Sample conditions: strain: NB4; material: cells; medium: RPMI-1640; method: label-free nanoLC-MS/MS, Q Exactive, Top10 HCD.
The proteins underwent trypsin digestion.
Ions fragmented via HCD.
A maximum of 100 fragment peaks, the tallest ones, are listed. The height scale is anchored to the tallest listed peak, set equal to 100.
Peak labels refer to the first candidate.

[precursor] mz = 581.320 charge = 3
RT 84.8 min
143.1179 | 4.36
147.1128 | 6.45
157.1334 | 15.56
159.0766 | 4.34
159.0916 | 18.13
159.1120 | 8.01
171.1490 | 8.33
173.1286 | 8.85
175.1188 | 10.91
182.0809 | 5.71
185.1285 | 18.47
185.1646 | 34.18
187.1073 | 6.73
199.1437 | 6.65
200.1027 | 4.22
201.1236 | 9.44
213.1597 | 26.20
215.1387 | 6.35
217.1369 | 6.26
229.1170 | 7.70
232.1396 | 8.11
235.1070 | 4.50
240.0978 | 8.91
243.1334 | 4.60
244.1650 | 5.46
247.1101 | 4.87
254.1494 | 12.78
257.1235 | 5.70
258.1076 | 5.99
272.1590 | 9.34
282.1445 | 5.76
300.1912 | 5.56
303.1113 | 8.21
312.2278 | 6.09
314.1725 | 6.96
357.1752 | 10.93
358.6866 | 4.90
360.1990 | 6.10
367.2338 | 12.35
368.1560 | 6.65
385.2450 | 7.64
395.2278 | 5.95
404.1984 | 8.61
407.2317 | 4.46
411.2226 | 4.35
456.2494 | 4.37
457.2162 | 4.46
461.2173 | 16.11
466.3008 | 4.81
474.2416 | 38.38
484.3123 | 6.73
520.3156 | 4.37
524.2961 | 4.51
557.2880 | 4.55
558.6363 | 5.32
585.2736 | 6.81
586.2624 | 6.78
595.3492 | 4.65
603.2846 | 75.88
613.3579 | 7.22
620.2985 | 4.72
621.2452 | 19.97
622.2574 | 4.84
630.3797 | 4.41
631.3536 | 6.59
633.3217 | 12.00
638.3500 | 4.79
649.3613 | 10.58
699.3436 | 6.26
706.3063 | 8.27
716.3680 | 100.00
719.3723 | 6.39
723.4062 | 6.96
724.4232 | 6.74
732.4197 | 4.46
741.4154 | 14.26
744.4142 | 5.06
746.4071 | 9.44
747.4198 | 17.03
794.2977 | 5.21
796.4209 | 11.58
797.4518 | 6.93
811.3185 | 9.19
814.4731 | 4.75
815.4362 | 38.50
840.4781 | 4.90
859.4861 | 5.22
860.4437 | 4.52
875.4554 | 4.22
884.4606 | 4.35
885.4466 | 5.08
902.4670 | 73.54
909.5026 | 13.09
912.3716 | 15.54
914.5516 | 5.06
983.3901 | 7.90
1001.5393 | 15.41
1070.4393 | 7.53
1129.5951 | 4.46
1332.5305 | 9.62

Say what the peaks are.
175.12 [y1 +R]; 232.14 [y2 +G]; 360.20 [y3 +Q]; 474.24 [y4 +N]; 603.28 [y5 +Q(+0.98)]; 716.37 [y6 +L]; 358.69 [y6++]; 815.44 [y7 +V]; 902.47 [y8 +S]; 1001.54 [y9 +V]; 1129.60 [y10 +Q]; 185.13 [b2 +LA]; 272.16 [b3 +S]; 385.25 [b4 +I]; 484.31 [b5 +V]; 613.36 [b6 +E]; 741.42 [b7 +Q]; 840.48 [b8 +V]; 457.22 [y4-NH3]; 586.26 [y5-NH3]; 699.34 [y6-NH3]; 884.46 [y8-H2O]; 885.45 [y8-NH3]; 254.15 [b3-H2O]; 367.23 [b4-H2O]; 466.30 [b5-H2O]; 595.35 [b6-H2O]; 723.41 [b7-H2O]; 909.50 [b9-H2O]; 157.13 [a2]; 244.17 [a3]; 159.08 [int AS]; 159.11 [int VS-CO]; 173.13 [int SI-CO]; 185.16 [int IV-CO]; 187.11 [int VS]; 201.12 [int SI]; 213.16 [int IV]; 215.14 [int LQ(+0.98)-CO]; 229.12 [int VE]; 240.10 [int EQ-H2O]; 243.13 [int LQ(+0.98)]; 258.11 [int EQ]; 300.19 [int SIV]; 357.18 [int VEQ]

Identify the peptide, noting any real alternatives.
LASIVEQVSVLQ(+0.98)NQGR
How sure: 99%
Other candidates: none in contention

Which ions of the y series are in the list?
y1, y2, y3, y4, y5, y6, y7, y8, y9 and y10.

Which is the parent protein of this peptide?
Delta-1-pyrroline-5-carboxylate synthase (ALDH18A1, P54886), residues 95 to 110.